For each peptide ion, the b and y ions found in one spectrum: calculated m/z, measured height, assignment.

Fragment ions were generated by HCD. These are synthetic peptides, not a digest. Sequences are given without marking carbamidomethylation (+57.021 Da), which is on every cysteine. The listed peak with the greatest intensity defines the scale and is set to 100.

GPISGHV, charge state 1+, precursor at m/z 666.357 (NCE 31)
-----
#1 155.081 16 (b2)
#2 255.145 100 (y2)
#3 268.166 5 (b3)
#4 312.167 46 (y3)
#5 355.198 7 (b4)
#6 399.199 83 (y4)
#7 412.219 5 (b5)
#8 512.283 6 (y5)
#9 549.278 73 (b6)
#10 609.336 9 (y6)
-----

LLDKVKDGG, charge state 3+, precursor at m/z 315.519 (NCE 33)
-----
#1 133.061 14 (y2)
#2 227.175 3 (b2)
#3 248.088 6 (y3)
#4 302.177 12 (y6²⁺)
#5 359.690 16 (y7²⁺)
#6 376.183 100 (y4)
#7 416.232 5 (y8²⁺)
#8 475.251 72 (y5)
#9 603.346 30 (y6)
#10 718.373 35 (y7)
-----

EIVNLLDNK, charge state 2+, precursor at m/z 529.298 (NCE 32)
-----
#1 147.113 9 (y1)
#2 243.134 47 (b2)
#3 245.137 2 (y4²⁺)
#4 261.156 65 (y2)
#5 342.202 9 (b3)
#6 376.183 66 (y3)
#7 408.235 3 (y7²⁺)
#8 456.245 11 (b4)
#9 489.267 75 (y4)
#10 569.329 4 (b5)
#11 602.351 45 (y5)
#12 716.394 100 (y6)
#13 797.440 2 (b7)
#14 815.462 93 (y7)
#15 928.546 2 (y8)
-----

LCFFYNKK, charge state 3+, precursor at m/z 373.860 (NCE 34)
-----
#1 147.113 80 (y1)
#2 274.122 85 (b2)
#3 275.208 89 (y2)
#4 276.661 6 (y4²⁺)
#5 350.195 17 (y5²⁺)
#6 389.251 91 (y3)
#7 421.190 19 (b3)
#8 423.729 6 (y6²⁺)
#9 503.744 4 (y7²⁺)
#10 552.314 100 (y4)
#11 699.382 91 (y5)
#12 846.451 15 (y6)
-----

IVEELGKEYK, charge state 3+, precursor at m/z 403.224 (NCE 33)
-----
#1 147.113 59 (y1)
#2 213.160 16 (b2)
#3 284.160 2 (y4²⁺)
#4 310.176 58 (y2)
#5 312.671 4 (y5²⁺)
#6 342.202 5 (b3)
#7 369.213 18 (y6²⁺)
#8 433.735 7 (y7²⁺)
#9 439.219 26 (y3)
#10 471.245 5 (b4)
#11 498.256 16 (y8²⁺)
#12 547.790 10 (y9²⁺)
#13 567.314 16 (y4)
#14 624.335 100 (y5)
#15 737.419 68 (y6)
#16 866.462 53 (y7)
#17 995.504 32 (y8)
-----

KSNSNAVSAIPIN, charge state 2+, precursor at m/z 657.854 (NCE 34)
-----
#1 133.061 15 (y1)
#2 246.145 16 (y2)
#3 330.177 2 (b3)
#4 343.198 100 (y3)
#5 351.182 2 (b7²⁺)
#6 394.698 2 (b8²⁺)
#7 430.217 2 (b9²⁺)
#8 456.282 3 (y4)
#9 531.252 3 (b5)
#10 535.285 1 (b11²⁺)
#11 602.289 9 (b6)
#12 701.358 12 (b7)
#13 788.390 6 (b8)
#14 859.427 34 (b9)
#15 972.511 42 (b10)
-----

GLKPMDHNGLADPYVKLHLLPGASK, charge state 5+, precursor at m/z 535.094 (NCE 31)
-----
#1 147.113 8 (y1)
#2 171.113 4 (b2)
#3 230.132 30 (y5²⁺)
#4 234.145 12 (y2)
#5 286.674 2 (y6²⁺)
#6 299.208 3 (b3)
#7 305.182 6 (y3)
#8 362.203 14 (y4)
#9 390.197 4 (b7²⁺)
#10 411.745 4 (y8²⁺)
#11 447.219 10 (b8²⁺)
#12 459.256 100 (y5)
#13 468.287 2 (y9²⁺)
#14 474.954 57 (y13³⁺)
#15 475.729 12 (b9²⁺)
#16 513.296 2 (y14³⁺)
#17 532.335 7 (y10²⁺)
#18 567.790 12 (b11²⁺)
#19 572.340 16 (y6)
#20 581.869 24 (y11²⁺)
#21 625.303 60 (b12²⁺)
#22 642.328 5 (b6)
#23 663.012 12 (b18³⁺)
#24 663.401 14 (y12²⁺)
#25 673.830 6 (b13²⁺)
#26 685.424 8 (y7)
#27 700.707 7 (b19³⁺)
#28 711.927 19 (y13²⁺)
#29 755.361 4 (b14²⁺)
#30 769.440 3 (y14²⁺)
#31 779.387 5 (b7)
#32 804.959 5 (y15²⁺)
#33 822.483 8 (y8)
#34 893.430 3 (b8)
#35 935.567 3 (y9)
#36 1134.572 1 (b11)
#37 1249.599 3 (b12)
-----

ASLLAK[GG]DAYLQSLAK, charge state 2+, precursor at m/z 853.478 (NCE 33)
-----
#1 147.113 13 (y1)
#2 159.076 7 (b2)
#3 218.150 25 (y2)
#4 272.160 45 (b3)
#5 331.234 12 (y3)
#6 385.245 25 (b4)
#7 418.266 36 (y4)
#8 456.282 12 (b5)
#9 546.325 30 (y5)
#10 625.841 18 (y10²⁺)
#11 659.409 37 (y6)
#12 661.359 20 (y11²⁺)
#13 698.420 12 (b6)
#14 717.901 16 (y12²⁺)
#15 774.443 4 (y13²⁺)
#16 813.446 4 (b7)
#17 822.472 35 (y7)
#18 884.484 3 (b8)
#19 893.509 48 (y8)
#20 1008.536 100 (y9)
#21 1047.547 5 (b9)
#22 1160.631 4 (b10)
#23 1250.674 61 (y10)
#24 1288.690 3 (b11)
#25 1321.711 79 (y11)
#26 1434.795 18 (y12)
-----